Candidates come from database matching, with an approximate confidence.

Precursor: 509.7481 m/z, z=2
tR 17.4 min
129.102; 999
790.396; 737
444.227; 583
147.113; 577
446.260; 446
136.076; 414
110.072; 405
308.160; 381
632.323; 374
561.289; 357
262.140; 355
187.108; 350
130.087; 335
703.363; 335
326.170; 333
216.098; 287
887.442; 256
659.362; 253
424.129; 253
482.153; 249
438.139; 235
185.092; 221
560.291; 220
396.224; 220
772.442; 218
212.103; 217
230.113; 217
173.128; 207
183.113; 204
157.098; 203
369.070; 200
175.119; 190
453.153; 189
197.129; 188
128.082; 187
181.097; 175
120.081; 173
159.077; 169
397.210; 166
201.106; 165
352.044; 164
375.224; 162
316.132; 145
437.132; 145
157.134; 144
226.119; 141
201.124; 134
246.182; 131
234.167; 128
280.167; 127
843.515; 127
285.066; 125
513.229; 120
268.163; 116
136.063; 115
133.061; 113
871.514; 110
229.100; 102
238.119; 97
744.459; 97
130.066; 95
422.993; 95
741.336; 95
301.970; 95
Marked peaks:
- y1-H2O, 129.102
- y8, 790.396
- y9^2, 444.227
- y1, 147.113
- y4, 446.260
- y6, 632.323
- y5, 561.289
- y2, 262.140
- y1-NH3, 130.087
- y7, 703.363
- y9, 887.442
- int(SAA-H2O), 212.103
- int(SAA), 230.113
- a2, 201.106
- y3, 375.224
- b3, 316.132
- int(PSAAN[Deamidated]A), 513.229
- b2, 229.100
Best candidate: MPSAAN[Deamidated]AIDK
Confidence: firm, 99%
Also possible: none
PTMs: deamidation on N6; Matched intensity: 43%; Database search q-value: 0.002; Neutral mass: 1017.482 Da; Residues the ladder does not order: none

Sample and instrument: Peptides were generated by digestion with trypsin. The spectra come from Q Exactive, and fragmentation was by HCD.